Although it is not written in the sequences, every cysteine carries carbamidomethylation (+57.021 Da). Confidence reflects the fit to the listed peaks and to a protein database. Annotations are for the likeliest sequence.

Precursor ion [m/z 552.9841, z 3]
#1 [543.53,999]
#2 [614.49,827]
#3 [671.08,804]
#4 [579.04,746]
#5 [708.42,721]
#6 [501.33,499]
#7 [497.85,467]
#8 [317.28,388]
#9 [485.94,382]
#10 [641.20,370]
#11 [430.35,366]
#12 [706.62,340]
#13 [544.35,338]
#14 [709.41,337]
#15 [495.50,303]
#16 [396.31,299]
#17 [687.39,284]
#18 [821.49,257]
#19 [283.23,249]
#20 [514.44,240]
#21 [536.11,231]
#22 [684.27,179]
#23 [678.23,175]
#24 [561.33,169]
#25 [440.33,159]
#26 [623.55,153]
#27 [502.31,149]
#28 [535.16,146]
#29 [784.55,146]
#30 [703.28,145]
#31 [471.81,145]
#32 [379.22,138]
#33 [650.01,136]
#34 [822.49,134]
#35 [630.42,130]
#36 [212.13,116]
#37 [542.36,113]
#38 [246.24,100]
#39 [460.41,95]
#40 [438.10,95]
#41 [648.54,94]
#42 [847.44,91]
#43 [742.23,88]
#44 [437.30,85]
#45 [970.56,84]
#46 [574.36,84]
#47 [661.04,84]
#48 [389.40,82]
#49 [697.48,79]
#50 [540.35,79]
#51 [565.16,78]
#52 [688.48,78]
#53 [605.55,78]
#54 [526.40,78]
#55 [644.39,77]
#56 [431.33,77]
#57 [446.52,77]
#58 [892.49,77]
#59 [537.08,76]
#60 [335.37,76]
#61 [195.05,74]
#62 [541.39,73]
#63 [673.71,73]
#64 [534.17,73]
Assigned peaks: 246.24 y2, 317.28 y3, 430.35 y4, 501.33 y5, 630.42 y6, 687.39 y7, 437.30 y9^2, 542.36 y11^2, 574.36 b5, 784.55 b7, 970.56 b9, 485.94 b9^2, 514.44 b10^2, 579.04 b11^2, 614.49 b12^2, 671.08 b13^2, 706.62 b14^2, 742.23 b15^2, 605.55 b12-H2O^2, 697.48 b14-H2O^2, 431.33 y4+i, 502.31 y5+i, 688.48 y7+i
Candidates: {"LIHPIPIGEGEALAAR": "99%"}
PTMs: none
Explained intensity: 44%
Bond coverage: 9 of 15
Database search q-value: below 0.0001
Observed mass: 1655.930 Da
Order not shown by the fragments: L1-I5, P6-I7, G8-E9

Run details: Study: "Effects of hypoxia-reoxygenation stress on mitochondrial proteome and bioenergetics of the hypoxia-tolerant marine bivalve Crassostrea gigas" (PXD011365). The biological material was derived from Magallana gigas. Gill mitochondria isolated; total proteins separated by 1D PAGE and in-gel trypsin digested (LTQ Orbitrap Classic), or phosphoproteins enriched with Pro-Q Diamond, short 1D PAGE cleanup, in-gel digestion, StageTips; C18 nanoLC, data-dependent CID MS/MS on LTQ Orbitrap Velos. Recorded for this sample: material: gill mitochondria; extract: phosphoprotein-enriched mitochondrial proteins. Protein cleavage by trypsin. Fragment masses are of low resolution, good to about 0.5 m/z.